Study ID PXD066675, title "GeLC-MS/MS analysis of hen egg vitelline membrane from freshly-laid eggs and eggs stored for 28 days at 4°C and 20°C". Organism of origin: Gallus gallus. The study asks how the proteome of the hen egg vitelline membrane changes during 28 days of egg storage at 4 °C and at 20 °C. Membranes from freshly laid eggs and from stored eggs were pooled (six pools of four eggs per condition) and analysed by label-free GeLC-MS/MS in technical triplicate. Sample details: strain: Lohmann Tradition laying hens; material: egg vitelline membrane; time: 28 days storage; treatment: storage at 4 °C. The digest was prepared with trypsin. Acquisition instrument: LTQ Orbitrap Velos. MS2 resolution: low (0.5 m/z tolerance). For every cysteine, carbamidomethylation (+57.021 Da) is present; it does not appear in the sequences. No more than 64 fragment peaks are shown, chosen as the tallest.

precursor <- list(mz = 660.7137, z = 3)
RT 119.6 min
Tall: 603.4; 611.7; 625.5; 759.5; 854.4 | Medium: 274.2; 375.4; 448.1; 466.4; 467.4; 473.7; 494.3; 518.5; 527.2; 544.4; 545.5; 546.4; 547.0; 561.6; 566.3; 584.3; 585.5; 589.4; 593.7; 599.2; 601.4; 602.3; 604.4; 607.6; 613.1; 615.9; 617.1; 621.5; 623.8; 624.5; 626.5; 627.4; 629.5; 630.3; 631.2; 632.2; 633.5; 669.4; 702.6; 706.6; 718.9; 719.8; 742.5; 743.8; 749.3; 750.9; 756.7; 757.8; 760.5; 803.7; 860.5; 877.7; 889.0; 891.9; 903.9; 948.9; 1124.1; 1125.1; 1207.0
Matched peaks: 375.4 b3, 544.4 y5, 611.7 y12 2+, 613.1 b12 2+, 625.5 y6-H2O, 718.9 b14 2+, 742.5 b7-NH3, 756.7 y7, 757.8 y7 13C, 759.5 b7, 760.5 b7 13C, 803.7 y16 2+, 854.4 b17 2+, 860.5 y17 2+, 903.9 b18 2+
Top candidate: NFLGDVIPPGITIVAQAVR, 0.99
Mass error: -0.6 ppm | Share of listed intensity explained: 40% | Bond coverage: 7 of 18 | Protein match: Vitellogenin-1 (VTG1, P87498) | Measured neutral mass: 1979.119 Da